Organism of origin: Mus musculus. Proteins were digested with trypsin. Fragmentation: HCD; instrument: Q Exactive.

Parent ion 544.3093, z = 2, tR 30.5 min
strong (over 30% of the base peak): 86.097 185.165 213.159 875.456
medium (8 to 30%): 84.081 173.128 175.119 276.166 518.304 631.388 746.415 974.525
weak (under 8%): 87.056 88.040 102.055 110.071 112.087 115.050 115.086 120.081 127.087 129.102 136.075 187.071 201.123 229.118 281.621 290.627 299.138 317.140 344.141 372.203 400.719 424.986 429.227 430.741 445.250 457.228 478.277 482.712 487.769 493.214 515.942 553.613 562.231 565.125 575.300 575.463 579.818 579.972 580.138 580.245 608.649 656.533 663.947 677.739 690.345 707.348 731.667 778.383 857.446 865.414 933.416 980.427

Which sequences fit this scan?
1. LVEDLK(+114.04)TR 0.95

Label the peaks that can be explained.
Imm-L/I 86.097
Imm-D 88.040
Imm-E 102.055
Imm-R-NH3 112.087
y(1) 175.119
a(2) 185.165
internal VE-CO 201.123
b(2) 213.159
internal VE 229.118
y(2) 276.166
y(6)-H2O²⁺ 429.227
b(4) 457.228
y(7)²⁺ 487.769
y(3) 518.304
y(4) 631.388
y(5) 746.415
y(6)-H2O 857.446
y(6) 875.456
y(7) 974.525

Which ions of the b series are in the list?
b2 and b4.